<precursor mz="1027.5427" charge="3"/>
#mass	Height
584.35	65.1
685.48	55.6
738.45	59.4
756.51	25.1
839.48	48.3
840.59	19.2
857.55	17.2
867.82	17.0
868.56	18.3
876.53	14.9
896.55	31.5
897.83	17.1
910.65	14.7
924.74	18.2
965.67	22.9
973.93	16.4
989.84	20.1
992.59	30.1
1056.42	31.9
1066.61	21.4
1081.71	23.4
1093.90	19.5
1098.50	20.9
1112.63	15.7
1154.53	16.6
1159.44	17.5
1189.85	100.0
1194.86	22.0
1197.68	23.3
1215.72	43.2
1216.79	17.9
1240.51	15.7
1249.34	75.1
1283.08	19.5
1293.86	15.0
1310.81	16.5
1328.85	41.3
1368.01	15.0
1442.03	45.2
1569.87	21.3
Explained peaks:
mz,ion
584.35,y6
685.48,y7
738.45,y8-18
756.51,y8
857.55,y9
924.74,y18-18^2
1056.42,b20^2
1081.71,y11-18
1112.63,b21^2
1189.85,b23-18^2
1197.68,b12-18
1215.72,b12
1216.79,b12 iso1
1240.51,b24-18^2
1249.34,b24^2
1293.86,y13-18
1310.81,b13-18
1328.85,b13
1368.01,y26^2 or b27-18^2
1442.03,b14
1569.87,b15
Potential peptides:
1) MGTGVDELLEAVLLQAEVLELTATPSAPGR - 90%
Modifications: none; Elemental formula: C134H226N34O46S; Share of listed intensity explained: 64%; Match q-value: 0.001; Measured neutral mass: 3079.606 Da; Residues whose order the peaks leave open: M1-V12, A16-E20, P25-R30

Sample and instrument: Digestion protease: trypsin. Low-resolution MS/MS; allow 0.5 m/z on fragment masses.